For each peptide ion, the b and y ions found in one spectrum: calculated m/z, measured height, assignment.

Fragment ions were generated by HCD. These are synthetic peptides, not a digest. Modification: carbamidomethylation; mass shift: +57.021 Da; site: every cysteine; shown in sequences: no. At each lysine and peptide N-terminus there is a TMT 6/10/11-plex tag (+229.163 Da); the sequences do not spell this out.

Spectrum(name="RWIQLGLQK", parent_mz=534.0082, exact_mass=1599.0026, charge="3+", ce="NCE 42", msms={193.639: (170, "b1 2+"), 252.671: (30, "y2 2+"), 286.679: (120, "b2 2+"), 343.221: (130, "b3 2+"), 376.276: (1000, "y1"), 386.271: (290, "b1"), 407.250: (590, "b4 2+"), 463.792: (110, "b5 2+"), 492.303: (440, "b6 2+"), 504.334: (760, "y2"), 548.845: (80, "b7 2+"), 572.351: (80, "b2"), 612.874: (110, "b8 2+"), 617.418: (210, "y3"), 674.440: (670, "y4"), 685.435: (260, "b3"), 787.524: (230, "y5"), 813.493: (210, "b4"), 915.582: (50, "y6"), 926.577: (60, "b5"), 983.599: (180, "b6"), 1096.683: (70, "b7"), 1224.741: (40, "b8")})

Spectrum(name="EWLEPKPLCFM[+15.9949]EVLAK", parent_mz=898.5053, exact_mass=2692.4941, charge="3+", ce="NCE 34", msms={359.213: (700, "b1"), 376.276: (600, "y1"), 447.313: (600, "y2"), 545.292: (400, "b2"), 560.397: (600, "y3"), 621.368: (1000, "b6 2+"), 658.376: (400, "b3"), 659.465: (300, "y4"), 726.437: (400, "b8 2+"), 787.419: (1000, "b4"), 788.508: (100, "y5"), 806.452: (400, "b9 2+"), 879.986: (300, "b10 2+"), 953.504: (100, "b11 2+"), 954.049: (600, "y12 2+"), 1018.025: (200, "b12 2+"), 1018.570: (300, "y13 2+"), 1067.559: (100, "b13 2+")})

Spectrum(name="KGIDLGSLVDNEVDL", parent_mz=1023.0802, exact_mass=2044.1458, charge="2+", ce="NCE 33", msms={132.102: (20, "y1"), 247.129: (80, "y2"), 346.197: (30, "y3"), 565.353: (480, "b7 2+"), 587.428: (110, "b1"), 621.895: (720, "b8 2+"), 644.450: (40, "b2"), 671.429: (540, "b9 2+"), 728.942: (1000, "b10 2+"), 757.534: (60, "b3"), 785.964: (440, "b11 2+"), 850.485: (950, "b12 2+"), 872.561: (250, "b4"), 900.019: (210, "b13 2+"), 957.533: (310, "b14 2+"), 985.645: (60, "b5"), 1042.666: (40, "b6"), 1129.698: (70, "b7"), 1242.782: (70, "b8"), 1341.851: (50, "b9"), 1456.878: (20, "b10")})

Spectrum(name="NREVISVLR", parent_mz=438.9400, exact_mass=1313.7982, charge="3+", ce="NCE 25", msms={175.119: (667, "y1"), 474.303: (667, "y4"), 514.309: (1000, "b7 2+"), 570.851: (1000, "b8 2+"), 587.388: (333, "y5")})

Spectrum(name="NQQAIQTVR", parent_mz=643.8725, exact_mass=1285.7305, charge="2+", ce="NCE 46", msms={175.119: (1000, "y1"), 274.187: (380, "y2"), 344.213: (200, "b1"), 375.235: (40, "y3"), 472.272: (220, "b2"), 503.294: (70, "y4"), 600.330: (450, "b3"), 671.367: (460, "b4"), 687.415: (50, "y6"), 784.451: (130, "b5"), 912.510: (90, "b6"), 943.532: (60, "y8")})

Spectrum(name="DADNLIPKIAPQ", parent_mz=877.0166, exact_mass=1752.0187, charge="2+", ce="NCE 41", msms={147.076: (70, "y1"), 244.129: (230, "y2"), 315.166: (30, "y3"), 345.197: (240, "b1"), 416.234: (90, "b2"), 531.261: (640, "b3"), 645.304: (940, "b4"), 663.395: (500, "b8 2+"), 719.937: (190, "b9 2+"), 755.456: (100, "b10 2+"), 758.388: (1000, "b5"), 785.508: (30, "y5"), 871.472: (600, "b6"), 882.561: (290, "y6"), 968.525: (20, "b7"), 995.645: (20, "y7"), 1325.783: (20, "b8")})

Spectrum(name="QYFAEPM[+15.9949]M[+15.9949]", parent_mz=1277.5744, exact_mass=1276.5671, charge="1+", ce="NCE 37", msms={166.053: (40, "y1"), 313.089: (50, "y2"), 358.229: (820, "b1"), 410.141: (110, "y3"), 521.292: (790, "b2"), 668.361: (1000, "b3"), 739.398: (820, "b4"), 868.440: (710, "b5"), 965.493: (80, "b6")})

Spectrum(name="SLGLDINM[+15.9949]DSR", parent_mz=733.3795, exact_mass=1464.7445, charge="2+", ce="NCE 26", msms={175.119: (80, "y1"), 262.151: (1000, "y2"), 317.202: (140, "b1"), 377.178: (40, "y3"), 430.286: (120, "b2"), 487.308: (90, "b3"), 600.392: (80, "b4"), 715.419: (740, "b5"), 751.340: (390, "y6"), 828.503: (180, "b6"), 866.367: (50, "y7"), 942.546: (110, "b7"), 1036.473: (100, "y9"), 1149.557: (40, "y10"), 1204.608: (340, "b9")})

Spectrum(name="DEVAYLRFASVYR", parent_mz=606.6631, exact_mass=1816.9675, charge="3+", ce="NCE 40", msms={175.119: (1000, "y1"), 338.182: (100, "y2"), 345.197: (250, "b1"), 437.251: (50, "y3"), 449.748: (30, "y7 2+"), 474.240: (490, "b2"), 506.290: (40, "y8 2+"), 524.283: (200, "y4"), 538.801: (210, "b7 2+"), 573.308: (520, "b3"), 595.320: (370, "y5"), 612.335: (40, "b8 2+"), 623.341: (70, "y10 2+"), 644.345: (950, "b4"), 647.853: (80, "b9 2+"), 672.875: (200, "y11 2+"), 691.369: (480, "b10 2+"), 737.396: (280, "y12 2+"), 740.904: (190, "b11 2+"), 742.388: (530, "y6"), 807.409: (420, "b5"), 822.435: (130, "b12 2+"), 920.493: (80, "b6")})

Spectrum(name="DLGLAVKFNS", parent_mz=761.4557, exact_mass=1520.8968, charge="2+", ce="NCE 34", msms={220.093: (10, "y2"), 345.197: (1000, "b1"), 458.281: (300, "b2"), 515.303: (380, "b3"), 578.379: (560, "b7 2+"), 628.387: (390, "b4"), 651.913: (260, "b8 2+"), 699.424: (520, "b5"), 708.934: (330, "b9 2+"), 724.419: (350, "y4"), 798.492: (300, "b6"), 823.488: (160, "y5"), 894.525: (180, "y6"), 1007.609: (50, "y7"), 1064.630: (160, "y8"), 1177.714: (120, "y9")})

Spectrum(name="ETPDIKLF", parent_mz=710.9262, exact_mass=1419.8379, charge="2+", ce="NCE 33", msms={359.213: (700, "b1"), 460.260: (720, "b2"), 571.845: (830, "b6 2+"), 628.387: (900, "b7 2+"), 636.428: (270, "y3"), 672.340: (1000, "b4"), 749.512: (870, "y4"), 785.424: (130, "b5"), 864.539: (70, "y5"), 961.592: (590, "y6"), 1062.640: (330, "y7")})

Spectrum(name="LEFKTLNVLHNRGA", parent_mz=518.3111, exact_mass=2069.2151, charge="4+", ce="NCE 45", msms={277.643: (250, "y5 2+"), 303.178: (80, "y3"), 343.254: (220, "b1"), 417.220: (460, "y4"), 472.297: (500, "b2"), 488.815: (940, "b4 2+"), 539.339: (780, "b5 2+"), 554.279: (980, "y5"), 595.881: (440, "b6 2+"), 619.365: (100, "b3"), 652.903: (1000, "b7 2+"), 667.363: (420, "y6"), 766.432: (100, "y7"), 880.475: (140, "y8")})

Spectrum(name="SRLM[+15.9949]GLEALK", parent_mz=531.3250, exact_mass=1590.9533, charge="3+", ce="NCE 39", msms={237.155: (290, "b2 2+"), 245.184: (40, "y2 2+"), 280.702: (10, "y3 2+"), 293.697: (30, "b3 2+"), 317.202: (60, "b1"), 367.215: (20, "b4 2+"), 376.276: (1000, "y1"), 395.726: (30, "b5 2+"), 452.268: (20, "b6 2+"), 473.303: (60, "b2"), 489.360: (620, "y2"), 516.789: (100, "b7 2+"), 552.308: (50, "b8 2+"), 560.397: (710, "y3"), 608.850: (20, "b9 2+"), 689.440: (430, "y4"), 802.524: (70, "y5"), 859.545: (140, "y6"), 1032.571: (30, "b7"), 1103.608: (20, "b8")})

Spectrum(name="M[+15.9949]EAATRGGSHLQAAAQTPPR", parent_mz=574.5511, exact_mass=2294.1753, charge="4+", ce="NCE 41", msms={175.119: (200, "y1"), 185.116: (100, "y3 2+"), 272.172: (130, "y2"), 369.224: (550, "y3"), 377.206: (50, "b1"), 415.207: (160, "b10 3+"), 453.239: (130, "b6 2+"), 470.272: (330, "y4"), 495.587: (240, "b12 3+"), 506.248: (80, "b2"), 519.266: (130, "b13 3+"), 553.777: (500, "b9 2+"), 598.331: (260, "y5"), 622.306: (1000, "b10 2+"), 669.368: (420, "y6"), 678.848: (230, "b11 2+"), 740.405: (460, "y7"), 811.442: (540, "y8"), 939.501: (250, "y9")})